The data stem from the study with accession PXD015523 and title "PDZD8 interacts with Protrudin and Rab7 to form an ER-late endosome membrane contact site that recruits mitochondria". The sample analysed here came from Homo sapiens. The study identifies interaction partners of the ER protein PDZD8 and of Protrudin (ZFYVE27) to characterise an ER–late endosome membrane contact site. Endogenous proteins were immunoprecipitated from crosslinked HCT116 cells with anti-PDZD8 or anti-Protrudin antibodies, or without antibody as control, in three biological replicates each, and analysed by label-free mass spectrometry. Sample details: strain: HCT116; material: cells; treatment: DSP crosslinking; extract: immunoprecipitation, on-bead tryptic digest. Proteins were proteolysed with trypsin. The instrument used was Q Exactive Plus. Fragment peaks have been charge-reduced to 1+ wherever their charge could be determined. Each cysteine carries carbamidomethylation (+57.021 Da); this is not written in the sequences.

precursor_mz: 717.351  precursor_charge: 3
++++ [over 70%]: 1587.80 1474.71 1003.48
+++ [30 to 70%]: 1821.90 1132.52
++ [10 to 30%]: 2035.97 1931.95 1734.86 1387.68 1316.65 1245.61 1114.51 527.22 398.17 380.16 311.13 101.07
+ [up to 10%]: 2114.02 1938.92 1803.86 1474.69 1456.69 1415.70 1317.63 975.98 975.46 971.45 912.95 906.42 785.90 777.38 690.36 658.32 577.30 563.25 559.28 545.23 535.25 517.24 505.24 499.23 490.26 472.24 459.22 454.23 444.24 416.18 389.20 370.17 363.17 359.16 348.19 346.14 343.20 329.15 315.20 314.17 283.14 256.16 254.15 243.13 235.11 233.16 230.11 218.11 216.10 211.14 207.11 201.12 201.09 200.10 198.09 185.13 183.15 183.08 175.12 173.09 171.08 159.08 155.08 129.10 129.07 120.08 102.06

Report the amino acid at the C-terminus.
That is arginine (R).

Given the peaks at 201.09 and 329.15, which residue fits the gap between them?
The interval measures 128.06 and matches glutamine (Q), residue mass 128.06.

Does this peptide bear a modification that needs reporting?
No.

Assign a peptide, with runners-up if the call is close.
  EAQSFISAAIEPESGKSNER, very high, 99%

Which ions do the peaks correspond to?
175.12 is y1, 505.24 is y4, 777.38 is y7, 389.20 is y7^2+, 906.42 is y8, 1003.48 is y9, 1132.52 is y10, 1245.61 is y11, 1316.65 is y12, 1387.68 is y13, 1474.71 is y14, 1587.80 is y15, 1734.86 is y16, 1821.90 is y17, 201.09 is b2, 329.15 is b3, 416.18 is b4, 563.25 is b5, 1114.51 is y10-18, 1456.69 is y14-18, 1931.95 is y18-18, 183.08 is b2-18, 311.13 is b3-18, 398.17 is b4-18, 545.23 is b5-18, 658.32 is b6-18, 102.06 is a1, 173.09 is a2, 535.25 is a5, 159.08 is int SA, 185.13 is int AI, 198.09 is int QS-18, 200.10 is int AQ, 201.12 is int IS, 207.11 is int SF-28, 216.10 is int QS, 230.11 is int SAA, 235.11 is int SF, 243.13 is int IE, 256.16 is int AAI, 314.17 is int AIE, 343.20 is int ISAA, 348.19 is int SFI, 363.17 is int QSF, 459.22 is int KSNE, 101.07 is imm Q, 120.08 is imm F

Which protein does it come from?
Splicing regulatory glutamine/lysine-rich protein 1 (SREK1, Q8WXA9), residues 168 to 187.

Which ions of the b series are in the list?
b2, b3, b4 and b5.

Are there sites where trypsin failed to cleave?
n = 1; after K16.